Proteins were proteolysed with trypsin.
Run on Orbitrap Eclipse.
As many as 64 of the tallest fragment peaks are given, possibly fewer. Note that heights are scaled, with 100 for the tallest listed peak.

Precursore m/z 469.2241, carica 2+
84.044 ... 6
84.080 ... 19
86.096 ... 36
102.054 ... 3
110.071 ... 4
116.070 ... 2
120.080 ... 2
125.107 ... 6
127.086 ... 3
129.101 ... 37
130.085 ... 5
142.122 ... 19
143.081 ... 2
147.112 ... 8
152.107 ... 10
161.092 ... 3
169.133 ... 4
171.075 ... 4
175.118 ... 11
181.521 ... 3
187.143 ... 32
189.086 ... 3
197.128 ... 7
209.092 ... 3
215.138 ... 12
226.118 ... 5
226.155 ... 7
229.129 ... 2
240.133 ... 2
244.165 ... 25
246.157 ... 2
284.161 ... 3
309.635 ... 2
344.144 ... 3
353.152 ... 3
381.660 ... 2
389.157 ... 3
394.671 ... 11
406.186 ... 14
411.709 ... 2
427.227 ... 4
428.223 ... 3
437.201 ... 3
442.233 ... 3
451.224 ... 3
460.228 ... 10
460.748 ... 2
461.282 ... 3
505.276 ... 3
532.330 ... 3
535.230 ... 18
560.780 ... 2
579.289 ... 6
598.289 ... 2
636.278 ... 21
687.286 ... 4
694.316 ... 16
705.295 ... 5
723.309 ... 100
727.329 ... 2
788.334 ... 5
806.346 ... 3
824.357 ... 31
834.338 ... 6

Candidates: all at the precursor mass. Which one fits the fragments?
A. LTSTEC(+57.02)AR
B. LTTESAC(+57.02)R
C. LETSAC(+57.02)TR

The answer is A, LTSTEC(+57.02)AR.

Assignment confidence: 0.99
Marked peaks: 84.044: E-H2O immonium; 86.096: L/I immonium; 102.054: E immonium; 161.092: internal TS-CO; 171.075: internal TS-H2O; 175.118: y1; 187.143: a2; 189.086: internal TS; 197.128: b2-H2O; 215.138: b2; 229.129: y2-NH3; 246.157: y2; 284.161: b3-H2O; 309.635: y5-H2O(2+); 353.152: y6-H2O(2+); 389.157: y3-NH3; 406.186: y3; 535.230: y4; 636.278: y5; 705.295: y6-H2O; 723.309: y6; 806.346: y7-H2O; 824.357: y7